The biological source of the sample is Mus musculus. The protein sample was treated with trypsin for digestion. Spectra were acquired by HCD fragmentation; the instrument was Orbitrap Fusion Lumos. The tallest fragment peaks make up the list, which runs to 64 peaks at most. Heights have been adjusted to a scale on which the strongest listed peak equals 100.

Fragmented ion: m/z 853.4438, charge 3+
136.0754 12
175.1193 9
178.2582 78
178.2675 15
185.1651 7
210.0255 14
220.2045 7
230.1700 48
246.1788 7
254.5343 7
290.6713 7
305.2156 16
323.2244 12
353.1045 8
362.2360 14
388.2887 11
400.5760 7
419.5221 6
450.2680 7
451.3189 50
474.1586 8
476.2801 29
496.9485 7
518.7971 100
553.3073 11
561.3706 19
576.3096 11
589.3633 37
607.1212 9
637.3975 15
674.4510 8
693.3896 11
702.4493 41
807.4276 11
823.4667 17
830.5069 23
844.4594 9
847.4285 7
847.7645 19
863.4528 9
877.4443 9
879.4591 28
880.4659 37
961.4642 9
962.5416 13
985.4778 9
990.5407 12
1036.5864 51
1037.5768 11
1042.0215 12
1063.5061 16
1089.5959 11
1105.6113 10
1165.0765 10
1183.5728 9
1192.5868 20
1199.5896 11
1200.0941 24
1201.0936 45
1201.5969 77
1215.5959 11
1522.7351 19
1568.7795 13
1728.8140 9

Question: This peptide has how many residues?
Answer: Residues: 17.

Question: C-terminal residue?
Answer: K (lysine).

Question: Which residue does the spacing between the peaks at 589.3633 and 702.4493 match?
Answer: The gap comes to 113.0860. The residue that fits is leucine or isoleucine (L/I), residue mass 113.0841.

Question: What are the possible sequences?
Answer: [TMTpro]-GNLLQC[Carbamidomethyl]VC[Carbamidomethyl]TGN[Deamidated]GRGEWK[TMTpro] [0.99]

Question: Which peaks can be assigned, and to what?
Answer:
451.3189 → y1 +K[TMTpro]
637.3975 → y2 +W
823.4667 → y4 +GE
1036.5864 → y6 +GR
518.7971 → y6++
576.3096 → y7++ +N[Deamidated]
1568.7795 → y11
1728.8140 → y12 +C[Carbamidomethyl]
985.4778 → y14++ +LQ
1042.0215 → y15++ +L
362.2360 → b1 +[TMTpro]-G
476.2801 → b2 +N
589.3633 → b3 +L
702.4493 → b4 +L
830.5069 → b5 +Q
990.5407 → b6 +C[Carbamidomethyl]
1089.5959 → b7 +V
1522.7351 → b11
961.4642 → b15++
962.5416 → y5-NH3
561.3706 → a3
674.4510 → a4
847.4285 → parent-H2O+++
847.7645 → parent-NH3+++
305.2156 → cleaved tag

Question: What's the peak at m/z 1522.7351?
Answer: Peak at m/z 1522.7351, assigned b11: the first 11 residues (GNLLQCVCTGN), charge 1+.

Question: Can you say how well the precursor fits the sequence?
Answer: Calc. m/z 853.4415, error +2.7 ppm.

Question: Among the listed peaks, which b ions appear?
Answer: b1, b2, b3, b4, b5, b6, b7, b11 and b15.